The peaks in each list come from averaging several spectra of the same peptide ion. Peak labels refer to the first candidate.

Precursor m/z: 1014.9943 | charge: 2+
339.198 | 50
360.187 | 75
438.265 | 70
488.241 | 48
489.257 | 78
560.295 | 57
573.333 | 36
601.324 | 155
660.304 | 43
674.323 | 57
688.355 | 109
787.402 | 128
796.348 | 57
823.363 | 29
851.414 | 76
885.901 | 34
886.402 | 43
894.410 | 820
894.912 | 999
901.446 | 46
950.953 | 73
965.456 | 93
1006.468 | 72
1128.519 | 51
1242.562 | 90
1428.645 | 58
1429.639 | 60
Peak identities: 489.257 (y5), 560.295 (y6 +A), 688.355 (y8 +GA), 851.414 (y9 +Y), 965.456 (y10 +N), 1128.519 (y11 +Y), 1242.562 (y12 +N), 1428.645 (y13 +W), 796.348 (y14^2+ +Y), 894.410 (y16^2+ +PV), 950.953 (y17^2+ +I), 339.198 (b4), 438.265 (b5 +V), 601.324 (b6 +Y), 787.402 (b7 +W), 901.446 (b8 +N), 885.901 (y16-NH3^2+), 573.333 (a6), 1006.468 (precursor-NH3^2+), 360.187 (int. PVY), 660.304 (int. PVYWN), 823.363 (int. PVYWNY), 886.402 (y16-NH3^2+ isotope), 894.912 (y16^2+ isotope), 1429.639 (y13 isotope)
Call: GAIPVYWNYNYGAAGDGIK
Confidence in the match: 99%
Modified residues: none
Matched intensity: 97%
Residues the ladder does not order: G1-A2, G12-A13, G15-K19

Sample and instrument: Organism(s): Zea mays. Fragmentation = CID.